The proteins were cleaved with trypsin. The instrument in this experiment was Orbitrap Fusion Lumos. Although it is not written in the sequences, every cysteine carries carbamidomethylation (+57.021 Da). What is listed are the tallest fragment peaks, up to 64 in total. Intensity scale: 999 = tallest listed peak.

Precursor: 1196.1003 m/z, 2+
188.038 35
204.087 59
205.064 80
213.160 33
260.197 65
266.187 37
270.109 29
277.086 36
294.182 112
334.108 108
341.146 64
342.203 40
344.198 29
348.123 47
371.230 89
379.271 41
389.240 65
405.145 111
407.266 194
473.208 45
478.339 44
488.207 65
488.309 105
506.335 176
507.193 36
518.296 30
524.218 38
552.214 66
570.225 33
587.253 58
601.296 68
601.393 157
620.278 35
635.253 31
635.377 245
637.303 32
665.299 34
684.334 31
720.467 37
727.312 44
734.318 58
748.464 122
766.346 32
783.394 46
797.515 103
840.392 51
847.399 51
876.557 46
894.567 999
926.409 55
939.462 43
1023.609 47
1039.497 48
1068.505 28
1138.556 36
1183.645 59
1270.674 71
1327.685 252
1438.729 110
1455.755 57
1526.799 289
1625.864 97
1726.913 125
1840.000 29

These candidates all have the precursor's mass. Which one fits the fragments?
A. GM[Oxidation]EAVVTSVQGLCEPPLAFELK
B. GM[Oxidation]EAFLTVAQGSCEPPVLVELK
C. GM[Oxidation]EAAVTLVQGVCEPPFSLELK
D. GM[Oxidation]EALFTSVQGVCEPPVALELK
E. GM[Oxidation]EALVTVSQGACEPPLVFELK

Candidate B, GM[Oxidation]EAFLTVAQGSCEPPVLVELK. Totals of matched b and y ions: 5 for A, 21 for B, 5 for C, 9 for D and 7 for E.

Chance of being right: 99%
Annotation: 205.064 b2+, 213.160 internal VL, 260.197 y2+, 270.109 b3-CH4SO+, 277.086 internal M[Oxidation]E, 294.182 internal PPV, 334.108 b3+, 341.146 b4-CH4SO+, 342.203 internal LVE, 348.123 internal M[Oxidation]EA, 371.230 y3-H2O+, 389.240 y3+, 405.145 b4+, 407.266 internal PPVL, 488.309 y4+, 506.335 internal PPVLV, 524.218 a5+, 552.214 b5+, 601.296 b6-CH4SO+, 601.393 y5+, 635.377 internal PPVLVE, 637.303 a6+, 665.299 b6+, 766.346 b7+, 797.515 y7+, 847.399 b8-H2O+, 876.557 y8-H2O+, 894.567 y8+, 1023.609 y9+, 1183.645 y10+, 1270.674 y11+, 1327.685 y12+, 1438.729 y13-NH3+, 1455.755 y13+, 1526.799 y14+, 1625.864 y15+, 1726.913 y16+, 1840.000 y17+